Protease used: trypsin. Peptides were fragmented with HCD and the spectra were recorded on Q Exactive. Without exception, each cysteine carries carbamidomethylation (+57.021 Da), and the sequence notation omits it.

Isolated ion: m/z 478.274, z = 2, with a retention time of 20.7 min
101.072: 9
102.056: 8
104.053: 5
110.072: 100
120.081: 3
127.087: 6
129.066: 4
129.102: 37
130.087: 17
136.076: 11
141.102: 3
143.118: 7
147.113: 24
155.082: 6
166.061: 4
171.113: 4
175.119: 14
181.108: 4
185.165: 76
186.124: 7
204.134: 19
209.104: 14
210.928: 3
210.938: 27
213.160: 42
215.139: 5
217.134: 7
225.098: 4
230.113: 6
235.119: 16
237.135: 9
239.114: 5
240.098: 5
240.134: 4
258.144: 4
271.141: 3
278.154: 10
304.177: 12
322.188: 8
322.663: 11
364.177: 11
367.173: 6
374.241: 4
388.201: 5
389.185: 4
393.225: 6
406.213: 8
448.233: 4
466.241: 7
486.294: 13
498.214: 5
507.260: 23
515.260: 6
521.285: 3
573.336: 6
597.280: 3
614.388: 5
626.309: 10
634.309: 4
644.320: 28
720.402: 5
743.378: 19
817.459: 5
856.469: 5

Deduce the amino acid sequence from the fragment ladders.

The precursor appears at m/z 478.274 with charge 2+; its neutral mass is 954.533 Da.

y ladder, read from the C-terminal end, beginning with water plus a proton (19.018):
y1 147.113: +128.095 = K
y2 278.154: +131.041 = M
y3 406.213: +128.059 = Q
y4 507.260: +101.047 = T
y5 644.320: +137.060 = H
y7 856.469: +212.149 = possibly L/I + V
Step from the last y ion to MH+: 99.07 = V

So far the sequence reads V<212.149>HTQMK, with masses in place of the unread parts.

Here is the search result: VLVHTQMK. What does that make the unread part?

212.149: LV, 212.152 by calculation
Total: 954.532 Da calculated, 954.533 Da from the precursor.

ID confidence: confident, 99%
Fragment annotation:
101.07  immonium Q
104.05  immonium M
110.07  immonium H
129.10  y(1)-H2O
130.09  y(1)-NH3
147.11  y(1)
185.17  a(2)
213.16  b(2)
230.11  internal TQ
237.14  internal VH
239.11  internal HT
278.15  y(2)
322.66  y(5) 2+
367.17  internal HTQ
388.20  y(3)-H2O
389.19  y(3)-NH3
406.21  y(3)
466.24  internal VHTQ
498.21  internal HTQM
507.26  y(4)
626.31  y(5)-H2O
644.32  y(5)
856.47  y(7)